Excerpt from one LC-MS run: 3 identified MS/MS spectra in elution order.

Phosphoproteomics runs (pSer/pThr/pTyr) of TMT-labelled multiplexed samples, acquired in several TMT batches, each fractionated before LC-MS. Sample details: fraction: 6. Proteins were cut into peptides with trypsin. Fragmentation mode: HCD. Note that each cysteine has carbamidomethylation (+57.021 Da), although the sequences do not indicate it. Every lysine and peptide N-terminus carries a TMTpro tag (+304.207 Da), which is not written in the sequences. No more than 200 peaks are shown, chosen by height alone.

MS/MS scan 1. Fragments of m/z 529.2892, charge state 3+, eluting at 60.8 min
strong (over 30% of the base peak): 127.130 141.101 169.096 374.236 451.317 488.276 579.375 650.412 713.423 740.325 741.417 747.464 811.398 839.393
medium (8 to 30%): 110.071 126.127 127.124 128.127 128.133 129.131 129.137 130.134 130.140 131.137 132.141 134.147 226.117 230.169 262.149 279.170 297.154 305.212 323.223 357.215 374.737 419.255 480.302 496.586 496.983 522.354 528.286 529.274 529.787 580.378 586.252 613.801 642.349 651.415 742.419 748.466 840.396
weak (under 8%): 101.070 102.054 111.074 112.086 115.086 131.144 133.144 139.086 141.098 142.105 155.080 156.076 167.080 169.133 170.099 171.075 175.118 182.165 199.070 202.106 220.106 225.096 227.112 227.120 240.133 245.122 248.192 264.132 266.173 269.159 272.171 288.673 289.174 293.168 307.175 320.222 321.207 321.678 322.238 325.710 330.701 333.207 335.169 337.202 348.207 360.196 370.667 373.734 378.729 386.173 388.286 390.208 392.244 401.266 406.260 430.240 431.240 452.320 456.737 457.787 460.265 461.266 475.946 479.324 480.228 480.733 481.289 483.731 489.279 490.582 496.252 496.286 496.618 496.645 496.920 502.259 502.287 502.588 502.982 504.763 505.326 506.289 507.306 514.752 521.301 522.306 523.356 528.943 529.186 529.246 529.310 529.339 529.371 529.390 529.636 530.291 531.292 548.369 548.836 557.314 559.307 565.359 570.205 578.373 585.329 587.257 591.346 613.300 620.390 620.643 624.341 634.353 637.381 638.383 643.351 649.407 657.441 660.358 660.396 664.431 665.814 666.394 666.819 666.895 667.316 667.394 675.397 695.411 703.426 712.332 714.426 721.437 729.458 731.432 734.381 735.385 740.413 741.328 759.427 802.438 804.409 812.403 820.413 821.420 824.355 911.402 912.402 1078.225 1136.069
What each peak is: 451.317 is y1, 522.354 is y2, 579.375 is y3, 650.412 is y4, 325.710 is y4^2, 747.464 is y5, 374.236 is y5^2, 419.255 is b1, 586.252 is b2, 740.325 is b4, 839.393 is b5, 505.326 is y2-NH3, 488.276 is b2-H3PO4, 585.329 is b3-H3PO4, 642.349 is b4-H3PO4, 741.417 is b5-H3PO4, 712.332 is a4, 811.398 is a5, 141.101 is internal PA-CO, 155.080 is internal PG, 169.096 is internal PA, 226.117 is internal PAG, 297.154 is internal PAGA, 305.212 is intact tag, 126.127 is tag reporter, 127.124 is tag reporter, 127.130 is tag reporter, 128.127 is tag reporter, 128.133 is tag reporter, 129.131 is tag reporter, 129.137 is tag reporter, 130.134 is tag reporter, 130.140 is tag reporter, 131.137 is tag reporter, 131.144 is tag reporter, 132.141 is tag reporter, 133.144 is tag reporter, 134.147 is tag reporter, 142.105 is internal PA-CO isotope, 170.099 is internal PA isotope, 227.120 is internal PAG isotope, 374.737 is y5^2 isotope, 452.320 is y1 isotope, 489.279 is b2-H3PO4 isotope, 523.356 is y2 isotope, 580.378 is y3 isotope, 587.257 is b2 isotope, 643.351 is b4-H3PO4 isotope, 651.415 is y4 isotope, 741.328 is b4 isotope, 742.419 is b5-H3PO4 isotope, 748.466 is y5 isotope, 812.403 is a5 isotope, 840.396 is b5 isotope
Leading candidate: NS(ph)PGVPAGAK (confidence 99%)

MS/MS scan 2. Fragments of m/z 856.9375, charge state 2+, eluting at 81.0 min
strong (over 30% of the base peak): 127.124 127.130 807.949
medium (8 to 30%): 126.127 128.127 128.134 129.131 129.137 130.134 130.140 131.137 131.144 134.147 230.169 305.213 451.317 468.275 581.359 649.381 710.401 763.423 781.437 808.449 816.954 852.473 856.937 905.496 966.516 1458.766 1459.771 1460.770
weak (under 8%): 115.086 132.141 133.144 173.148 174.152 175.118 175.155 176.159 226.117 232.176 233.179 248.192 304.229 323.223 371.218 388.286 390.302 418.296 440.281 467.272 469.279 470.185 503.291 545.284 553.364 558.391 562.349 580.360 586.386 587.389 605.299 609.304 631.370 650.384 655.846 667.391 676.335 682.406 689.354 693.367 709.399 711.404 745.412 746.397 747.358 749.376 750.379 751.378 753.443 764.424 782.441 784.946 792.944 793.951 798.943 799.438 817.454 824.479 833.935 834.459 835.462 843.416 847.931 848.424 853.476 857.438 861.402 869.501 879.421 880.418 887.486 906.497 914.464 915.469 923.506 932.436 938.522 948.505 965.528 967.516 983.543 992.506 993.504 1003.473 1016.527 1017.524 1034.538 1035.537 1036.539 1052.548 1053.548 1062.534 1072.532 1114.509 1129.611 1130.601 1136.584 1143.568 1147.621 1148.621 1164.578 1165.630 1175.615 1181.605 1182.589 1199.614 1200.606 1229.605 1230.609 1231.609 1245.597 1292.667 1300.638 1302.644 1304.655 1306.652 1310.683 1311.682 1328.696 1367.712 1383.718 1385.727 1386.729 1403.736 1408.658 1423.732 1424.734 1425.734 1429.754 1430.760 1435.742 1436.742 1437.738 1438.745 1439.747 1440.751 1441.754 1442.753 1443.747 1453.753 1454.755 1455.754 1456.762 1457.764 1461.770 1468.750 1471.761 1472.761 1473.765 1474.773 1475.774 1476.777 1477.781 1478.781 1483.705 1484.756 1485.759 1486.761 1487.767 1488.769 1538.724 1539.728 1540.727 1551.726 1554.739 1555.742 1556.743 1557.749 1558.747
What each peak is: 451.317 is y1, 580.360 is y2, 747.358 is y3, 861.402 is y4, 932.436 is y5, 1003.473 is y6, 1245.597 is y8, 468.275 is b1, 581.359 is b2, 710.401 is b3, 781.437 is b4, 852.473 is b5, 966.516 is b6, 562.349 is y2-H2O, 649.381 is y3-H3PO4, 905.496 is y6-H3PO4, 1034.538 is y7-H3PO4, 1114.509 is y7-H2O, 1147.621 is y8-H3PO4, 763.423 is b4-H2O, 834.459 is b5-H2O, 948.505 is b6-H2O, 1035.537 is b7-H3PO4, 1164.578 is b8-H3PO4, 440.281 is a1, 553.364 is a2, 682.406 is a3, 753.443 is a4, 824.479 is a5, 938.522 is a6, 807.949 is prec-H3PO4^2, 847.931 is prec-H2O^2, 856.937 is prec^2, 305.213 is intact tag, 126.127 is tag reporter, 127.124 is tag reporter, 127.130 is tag reporter, 128.127 is tag reporter, 128.134 is tag reporter, 129.131 is tag reporter, 129.137 is tag reporter, 130.134 is tag reporter, 130.140 is tag reporter, 131.137 is tag reporter, 131.144 is tag reporter, 132.141 is tag reporter, 133.144 is tag reporter, 134.147 is tag reporter, 469.279 is b1 isotope, 650.384 is y3-H3PO4 isotope, 711.404 is b3 isotope, 764.424 is b4-H2O isotope, 782.441 is b4 isotope, 808.449 is prec-H3PO4^2 isotope, 835.462 is b5-H2O isotope, 853.476 is b5 isotope, 857.438 is prec^2 isotope, 906.497 is y6-H3PO4 isotope, 967.516 is b6 isotope, 1036.539 is b7-H3PO4 isotope, 1148.621 is y8-H3PO4 isotope
Leading candidate: YLEAANS(ph)EK (confidence 99%)

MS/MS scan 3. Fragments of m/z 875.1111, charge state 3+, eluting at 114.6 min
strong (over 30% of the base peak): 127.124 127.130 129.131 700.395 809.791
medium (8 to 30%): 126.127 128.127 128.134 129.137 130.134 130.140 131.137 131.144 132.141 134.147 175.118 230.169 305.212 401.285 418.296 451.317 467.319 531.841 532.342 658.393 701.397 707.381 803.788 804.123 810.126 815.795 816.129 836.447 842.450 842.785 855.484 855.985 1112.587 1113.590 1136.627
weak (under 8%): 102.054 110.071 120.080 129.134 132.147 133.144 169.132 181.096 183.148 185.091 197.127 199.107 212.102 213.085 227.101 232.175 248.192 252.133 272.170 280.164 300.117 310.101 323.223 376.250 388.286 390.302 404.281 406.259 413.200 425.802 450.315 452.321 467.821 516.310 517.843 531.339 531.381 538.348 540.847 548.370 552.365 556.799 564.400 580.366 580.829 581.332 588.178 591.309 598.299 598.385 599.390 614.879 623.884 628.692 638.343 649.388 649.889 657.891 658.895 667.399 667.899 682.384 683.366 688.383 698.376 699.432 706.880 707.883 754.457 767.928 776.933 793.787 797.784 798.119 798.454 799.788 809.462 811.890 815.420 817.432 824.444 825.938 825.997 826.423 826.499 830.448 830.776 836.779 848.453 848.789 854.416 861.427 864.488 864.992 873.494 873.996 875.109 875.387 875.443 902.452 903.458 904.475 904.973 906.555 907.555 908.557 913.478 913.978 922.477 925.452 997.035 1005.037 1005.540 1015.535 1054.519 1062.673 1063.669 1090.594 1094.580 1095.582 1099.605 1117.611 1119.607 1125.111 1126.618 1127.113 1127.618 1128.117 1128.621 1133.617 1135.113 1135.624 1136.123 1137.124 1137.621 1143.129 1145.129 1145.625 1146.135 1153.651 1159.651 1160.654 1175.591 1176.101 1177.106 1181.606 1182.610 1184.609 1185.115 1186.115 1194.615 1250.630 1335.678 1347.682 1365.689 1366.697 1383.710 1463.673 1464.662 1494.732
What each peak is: 175.118 is y1, 401.285 is y3, 516.310 is y4, 700.395 is y6, 815.420 is y7, 902.452 is y8, 1015.535 is y9, 1112.587 is y10, 556.799 is y10^2, 1463.673 is y13, 418.296 is b1, 425.802 is b2^2, 1160.654 is b4, 580.829 is b4^2, 682.384 is y6-H2O, 683.366 is y6-NH3, 1094.580 is y10-H2O, 1181.606 is y11-H3PO4, 591.309 is y11-H3PO4^2, 1365.689 is y13-H3PO4, 467.319 is b3-H3PO4^2, 1062.673 is b4-H3PO4, 531.841 is b4-H3PO4^2, 580.366 is b5-H3PO4^2, 623.884 is b6-H3PO4^2, 707.381 is b7-H3PO4^2, 913.478 is b11-H3PO4^2, 390.302 is a1, 842.450 is prec-H3PO4^3, 875.109 is prec^3, 185.091 is internal PS, 199.107 is internal EP-CO, 213.085 is internal DP, 227.101 is internal EP, 300.117 is internal SDP, 413.200 is internal PLSD, 102.054 is immonium E, 305.212 is intact tag, 126.127 is tag reporter, 127.124 is tag reporter, 127.130 is tag reporter, 128.127 is tag reporter, 128.134 is tag reporter, 129.131 is tag reporter, 129.134 is tag reporter, 129.137 is tag reporter, 130.134 is tag reporter, 130.140 is tag reporter, 131.137 is tag reporter, 131.144 is tag reporter, 132.141 is tag reporter, 132.147 is tag reporter, 133.144 is tag reporter, 134.147 is tag reporter, 467.821 is b3-H3PO4^2 isotope, 532.342 is b4-H3PO4^2 isotope, 581.332 is b4^2 isotope, 701.397 is y6 isotope, 707.883 is b7-H3PO4^2 isotope, 842.785 is prec-H3PO4^3 isotope, 875.443 is prec^3 isotope, 903.458 is y8 isotope, 913.978 is b11-H3PO4^2 isotope, 1063.669 is b4-H3PO4 isotope, 1095.582 is y10-H2O isotope, 1113.590 is y10 isotope, 1182.610 is y11-H3PO4 isotope, 1366.697 is y13-H3PO4 isotope
Leading candidate: IKT(ph)EPSS(ph)PLSDPSDIIR (confidence 98%)